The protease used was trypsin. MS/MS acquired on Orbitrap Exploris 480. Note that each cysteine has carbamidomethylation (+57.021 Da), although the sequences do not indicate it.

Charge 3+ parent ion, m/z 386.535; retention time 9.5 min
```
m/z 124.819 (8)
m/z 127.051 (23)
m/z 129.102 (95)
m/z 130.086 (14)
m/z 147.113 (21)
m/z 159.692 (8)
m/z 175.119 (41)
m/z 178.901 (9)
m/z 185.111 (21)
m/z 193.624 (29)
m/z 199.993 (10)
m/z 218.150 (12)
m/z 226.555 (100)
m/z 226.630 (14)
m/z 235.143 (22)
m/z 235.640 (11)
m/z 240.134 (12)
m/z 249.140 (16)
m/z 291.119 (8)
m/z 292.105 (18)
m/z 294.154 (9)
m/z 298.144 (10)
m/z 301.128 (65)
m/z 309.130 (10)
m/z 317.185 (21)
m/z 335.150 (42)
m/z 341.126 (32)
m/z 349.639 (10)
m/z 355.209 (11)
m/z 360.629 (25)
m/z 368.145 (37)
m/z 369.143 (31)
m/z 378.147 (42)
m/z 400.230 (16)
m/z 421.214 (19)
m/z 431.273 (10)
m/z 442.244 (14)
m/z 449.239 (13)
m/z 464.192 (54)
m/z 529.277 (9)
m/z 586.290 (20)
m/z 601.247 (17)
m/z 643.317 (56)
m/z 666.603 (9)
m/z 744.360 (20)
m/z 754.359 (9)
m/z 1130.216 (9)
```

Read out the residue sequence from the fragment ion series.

The precursor m/z of 386.535 at charge 3+ translates to a neutral mass of 1156.583 Da.

y series | from C-terminus | start H2O + H+ (19.018):
y1 147.113: +128.095 = K
y2 218.150: +71.037 = A
y3 355.209: +137.059 = H
y4 442.244: +87.035 = S
y5 529.277: +87.033 = S
y6 586.290: +57.013 = G
y7 643.317: +57.027 = G
y8 744.360: +101.043 = T
Gap between the last y ion and the whole peptide (MH+): 413.23 = a gap (residues unknown)

Together the steps give [413.23]TGGSSHAK, with each open stretch written as its mass.

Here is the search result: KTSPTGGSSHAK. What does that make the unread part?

The gap of 413.23 is KTSP, calculated 413.227.
The whole peptide comes to 1156.584 Da, against 1156.583 measured.

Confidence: 99%
Matched peaks: 129.102 is y1-H2O, 130.086 is y1-NH3, 147.113 is y1, 218.150 is y2, 249.140 is b5-H2O²⁺, 317.185 is b3, 355.209 is y3, 421.214 is y9²⁺, 442.244 is y4, 529.277 is y5, 586.290 is y6, 643.317 is y7, 744.360 is y8